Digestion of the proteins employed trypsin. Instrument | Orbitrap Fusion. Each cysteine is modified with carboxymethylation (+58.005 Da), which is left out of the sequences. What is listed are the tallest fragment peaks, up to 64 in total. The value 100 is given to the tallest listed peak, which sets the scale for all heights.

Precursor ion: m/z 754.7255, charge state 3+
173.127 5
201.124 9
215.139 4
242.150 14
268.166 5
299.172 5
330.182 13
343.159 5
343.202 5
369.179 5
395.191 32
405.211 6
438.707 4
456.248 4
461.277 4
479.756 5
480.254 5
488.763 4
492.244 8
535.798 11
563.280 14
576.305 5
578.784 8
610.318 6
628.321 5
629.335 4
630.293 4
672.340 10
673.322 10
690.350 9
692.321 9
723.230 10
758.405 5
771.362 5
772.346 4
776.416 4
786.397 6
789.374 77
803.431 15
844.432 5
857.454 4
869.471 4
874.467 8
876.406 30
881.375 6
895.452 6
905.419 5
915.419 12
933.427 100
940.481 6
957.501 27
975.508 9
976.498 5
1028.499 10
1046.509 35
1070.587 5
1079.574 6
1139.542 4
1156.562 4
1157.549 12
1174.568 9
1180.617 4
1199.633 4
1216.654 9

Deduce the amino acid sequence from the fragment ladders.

The 3+ precursor at m/z 754.7255 corresponds to a neutral mass of 2261.155 Da.

y ladder from the C-terminus, baseline water + proton = 19.018:
y 405.211: +386.193 = a gap of unknown composition
y 492.244: +87.033 = S
y 563.280: +71.036 = A
y 692.321: +129.041 = E
y 789.374: +97.053 = P
y 876.406: +87.032 = S
y 933.427: +57.021 = G
y 1046.509: +113.082 = L/I
y 1174.568: +128.059 = Q
Last y ion to whole peptide (MH+): 1087.59 = a gap of unknown composition

b ladder as read from the N-terminus, with a proton (1.007) as the base:
b2 201.124: +200.117 = a gap that fits L/I + S, or T + V (order open)
b4 461.277: +260.153 = a gap that fits F + L/I (order open)
b5 576.305: +115.028 = D
b6 690.350: +114.045 = N
b7 803.431: +113.081 = L/I
b8 874.467: +71.036 = A
b9 975.508: +101.041 = T
b11 1216.654: +241.146 = a gap that fits L/I + Q (order open)

Across the two ladders, b 975.508 to the complement of y 1174.568: 113.09 = L/I

That gives (200.117 Da)(260.153 Da)DNLATLQLGSPEAS(386.193 Da); these steps do not settle the rest. Each L may be isoleucine.

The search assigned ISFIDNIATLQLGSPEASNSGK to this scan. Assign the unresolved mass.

IS weighs 200.116, for the gap of 200.117.
FI weighs 260.152, for the gap of 260.153.
NSGK weighs 386.191, for the gap of 386.193.
Total: 2261.154 Da calculated, 2261.155 Da from the precursor.

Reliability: 99%
Peaks accounted for:
y10: 933.427
y8: 789.374
y11: 1046.509
y8^2+: 395.191
y9: 876.406
b9-H2O: 957.501
b7: 803.431
y6: 563.280
LQ internal: 242.150
b3-H2O: 330.182
y10-H2O: 915.419
y12-NH3: 1157.549
y11-H2O: 1028.499
b6-NH3: 673.322
b6-H2O: 672.340
b2: 201.124
y7: 692.321
y12: 1174.568
b6: 690.350
b9: 975.508
b11: 1216.654
y5: 492.244
b8: 874.467
y12-H2O^2+: 578.784
b7-NH3: 786.397
y4: 405.211
a2: 173.127
y8-H2O: 771.362
b5: 576.305
IDN internal: 343.159
b10-H2O: 1070.587
NIA internal: 299.172
y8-NH3: 772.346
y12-H2O: 1156.562
y9^2+: 438.707
b11-NH3: 1199.633
TL internal: 215.139
IDNI internal: 456.248
b4: 461.277